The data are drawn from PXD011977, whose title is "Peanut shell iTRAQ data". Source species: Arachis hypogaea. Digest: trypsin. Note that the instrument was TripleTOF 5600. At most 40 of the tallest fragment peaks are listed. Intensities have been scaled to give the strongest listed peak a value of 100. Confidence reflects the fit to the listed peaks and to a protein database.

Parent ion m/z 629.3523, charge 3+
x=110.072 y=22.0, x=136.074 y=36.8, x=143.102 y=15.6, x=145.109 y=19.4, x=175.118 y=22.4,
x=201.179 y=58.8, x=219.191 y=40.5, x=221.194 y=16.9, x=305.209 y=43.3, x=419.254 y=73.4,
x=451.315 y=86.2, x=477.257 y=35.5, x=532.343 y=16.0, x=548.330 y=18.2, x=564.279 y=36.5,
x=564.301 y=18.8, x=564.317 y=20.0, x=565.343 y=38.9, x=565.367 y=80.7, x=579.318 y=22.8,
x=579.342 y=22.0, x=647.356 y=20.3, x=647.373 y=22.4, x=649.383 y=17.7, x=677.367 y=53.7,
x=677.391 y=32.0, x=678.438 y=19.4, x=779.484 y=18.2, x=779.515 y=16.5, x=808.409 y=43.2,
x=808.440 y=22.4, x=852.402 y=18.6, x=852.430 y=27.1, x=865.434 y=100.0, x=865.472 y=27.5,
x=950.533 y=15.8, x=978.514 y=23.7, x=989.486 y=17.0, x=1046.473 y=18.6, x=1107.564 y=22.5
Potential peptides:
  [iTRAQ8plex]-GDSLMGLETLNK[iTRAQ8plex] (prob. 0.99)
Modifications: an iTRAQ 8-plex tag on the N-terminus and an iTRAQ 8-plex tag on K12; Monoisotopic mass: 1885.0440 Da; Matched intensity: 45%; Cleavages seen: 10 of 11; Precursor neutral mass: 1885.035 Da
Assigned peaks: 305.209 intact tag | 451.315 y1 | 477.257 b2 | 548.330 y2-NH3 | 564.279 b3 | 565.367 y2 | 677.367 b4 | 678.438 y3 | 779.484 y4 | 808.409 b5 | 865.434 b6 | 978.514 b7 | 1107.564 b8